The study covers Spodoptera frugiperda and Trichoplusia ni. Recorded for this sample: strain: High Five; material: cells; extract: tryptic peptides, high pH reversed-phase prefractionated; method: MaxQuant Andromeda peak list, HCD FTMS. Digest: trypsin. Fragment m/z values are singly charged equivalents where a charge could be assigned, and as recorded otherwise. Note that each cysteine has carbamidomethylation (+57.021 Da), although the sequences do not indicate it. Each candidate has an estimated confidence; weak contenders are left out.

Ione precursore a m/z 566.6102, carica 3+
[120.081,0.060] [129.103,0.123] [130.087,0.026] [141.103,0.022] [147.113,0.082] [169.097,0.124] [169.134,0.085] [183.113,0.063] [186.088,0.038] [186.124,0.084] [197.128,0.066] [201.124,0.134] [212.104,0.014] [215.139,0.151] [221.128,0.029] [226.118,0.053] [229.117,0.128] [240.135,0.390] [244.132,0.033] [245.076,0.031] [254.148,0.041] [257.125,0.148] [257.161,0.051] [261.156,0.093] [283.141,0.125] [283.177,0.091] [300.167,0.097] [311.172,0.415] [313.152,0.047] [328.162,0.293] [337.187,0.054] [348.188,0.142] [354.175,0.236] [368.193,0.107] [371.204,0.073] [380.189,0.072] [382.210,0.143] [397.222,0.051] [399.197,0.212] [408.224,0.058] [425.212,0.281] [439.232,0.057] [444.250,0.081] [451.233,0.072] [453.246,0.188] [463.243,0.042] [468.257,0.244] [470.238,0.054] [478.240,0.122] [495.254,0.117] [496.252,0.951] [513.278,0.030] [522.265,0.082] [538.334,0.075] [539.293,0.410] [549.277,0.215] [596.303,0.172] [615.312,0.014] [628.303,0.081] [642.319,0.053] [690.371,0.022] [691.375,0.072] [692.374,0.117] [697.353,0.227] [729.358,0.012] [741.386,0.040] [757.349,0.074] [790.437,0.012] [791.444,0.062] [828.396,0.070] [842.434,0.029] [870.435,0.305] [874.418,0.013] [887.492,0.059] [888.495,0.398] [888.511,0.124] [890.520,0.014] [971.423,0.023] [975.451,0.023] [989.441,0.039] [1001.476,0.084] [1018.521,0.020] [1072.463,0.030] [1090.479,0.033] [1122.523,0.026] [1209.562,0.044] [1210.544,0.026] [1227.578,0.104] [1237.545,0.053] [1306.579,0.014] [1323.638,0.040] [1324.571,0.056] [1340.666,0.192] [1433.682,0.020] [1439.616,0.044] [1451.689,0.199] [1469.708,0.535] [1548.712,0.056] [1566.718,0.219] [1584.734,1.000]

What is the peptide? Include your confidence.
LDEIRNEMTTFSNK 99%

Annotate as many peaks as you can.
120.08 [F immonium], 129.10 [y1-H2O+], 130.09 [y1-NH3+], 147.11 [y1+], 201.12 [a2+], 229.12 [b2+], 244.13 [y2-NH3+], 261.16 [y2+], 348.19 [y3+], 371.20 [b6++], 495.25 [y4+], 513.28 [EIRN internal], 596.30 [y5+], 697.35 [y6+], 741.39 [b6+], 828.40 [y7+], 842.43 [a7+], 870.44 [b7+], 1001.48 [b8+], 1209.56 [y10-H2O+], 1210.54 [y10-NH3+], 1227.58 [y10+], 1323.64 [y11-NH3+], 1340.67 [y11+], 1451.69 [y12-H2O+], 1469.71 [y12+], 1566.72 [y13-H2O+], 1584.73 [y13+]